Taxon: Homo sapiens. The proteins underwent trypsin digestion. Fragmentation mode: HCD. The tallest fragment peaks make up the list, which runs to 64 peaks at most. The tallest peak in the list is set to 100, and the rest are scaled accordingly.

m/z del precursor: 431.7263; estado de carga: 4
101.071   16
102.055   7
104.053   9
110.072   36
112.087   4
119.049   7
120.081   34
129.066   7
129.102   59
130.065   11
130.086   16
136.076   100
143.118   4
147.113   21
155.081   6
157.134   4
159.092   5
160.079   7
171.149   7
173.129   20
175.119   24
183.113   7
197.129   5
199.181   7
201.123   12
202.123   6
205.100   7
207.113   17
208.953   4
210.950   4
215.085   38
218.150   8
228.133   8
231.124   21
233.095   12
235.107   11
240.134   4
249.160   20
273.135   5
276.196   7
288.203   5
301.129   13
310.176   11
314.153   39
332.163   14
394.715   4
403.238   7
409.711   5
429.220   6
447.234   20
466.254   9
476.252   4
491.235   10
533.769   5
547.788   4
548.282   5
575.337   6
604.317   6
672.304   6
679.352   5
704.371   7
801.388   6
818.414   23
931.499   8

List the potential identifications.
MTVVQAYINEKHYK
Conf.: 0.99
Competing matches: none

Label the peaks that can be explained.
136.076 -> imm(Y); 129.102 -> y1-H2O; 314.153 -> b3-H2O; 215.085 -> b2-H2O; 110.072 -> imm(H); 818.414 -> y6; 147.113 -> y1; 447.234 -> y3; 173.129 -> int TV-CO; 207.113 -> int AY-CO; 101.071 -> imm(Q); 130.086 -> y1-NH3; 332.163 -> b3; 301.129 -> int HY; 233.095 -> b2; 201.123 -> int TV; 235.107 -> int AY; 310.176 -> y2; 466.254 -> y7++; 104.053 -> imm(M); 931.499 -> y7; 228.133 -> int VQ; 102.055 -> imm(E); 205.100 -> a2; 704.371 -> y5; 183.113 -> int TV-H2O; 801.388 -> y6-NH3; 273.135 -> int HY-CO; 409.711 -> y6++; 547.788 -> y8++; 476.252 -> int QAYI